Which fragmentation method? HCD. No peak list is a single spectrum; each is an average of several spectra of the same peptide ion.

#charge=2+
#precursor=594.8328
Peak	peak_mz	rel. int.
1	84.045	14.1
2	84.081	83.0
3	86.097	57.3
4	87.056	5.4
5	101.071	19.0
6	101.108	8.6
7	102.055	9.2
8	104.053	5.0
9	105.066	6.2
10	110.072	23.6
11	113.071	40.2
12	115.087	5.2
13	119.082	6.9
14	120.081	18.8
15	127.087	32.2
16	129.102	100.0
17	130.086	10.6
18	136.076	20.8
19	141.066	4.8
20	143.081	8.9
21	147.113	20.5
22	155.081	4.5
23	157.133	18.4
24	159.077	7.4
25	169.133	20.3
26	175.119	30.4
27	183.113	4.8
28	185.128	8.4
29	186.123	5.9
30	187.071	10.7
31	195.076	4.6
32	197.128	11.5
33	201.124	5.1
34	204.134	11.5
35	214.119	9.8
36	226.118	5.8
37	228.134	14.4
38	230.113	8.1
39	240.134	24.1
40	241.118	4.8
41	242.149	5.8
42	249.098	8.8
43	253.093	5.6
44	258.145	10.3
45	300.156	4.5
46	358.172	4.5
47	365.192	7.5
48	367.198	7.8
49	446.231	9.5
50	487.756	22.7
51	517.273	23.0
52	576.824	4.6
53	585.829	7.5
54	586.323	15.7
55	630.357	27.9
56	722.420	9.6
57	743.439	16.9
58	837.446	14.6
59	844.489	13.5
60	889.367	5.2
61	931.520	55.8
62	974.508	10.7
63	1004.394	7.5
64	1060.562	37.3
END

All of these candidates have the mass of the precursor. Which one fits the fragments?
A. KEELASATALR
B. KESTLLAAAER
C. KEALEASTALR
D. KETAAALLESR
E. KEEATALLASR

B fits best.

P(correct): 99%
Matched peaks:
imm E-H2O	84.045
imm K-NH3	84.081
imm L/I	86.097
a1	101.108
imm E	102.055
y1	175.119
int(AAA)	214.119
b2-H2O	240.134
b2-NH3	241.118
b2	258.145
y3-NH3	358.172
y5	517.273
p-H2O++	585.829
p-NH3++	586.323
y6	630.357
y8	844.489
y9	931.520
y10	1060.562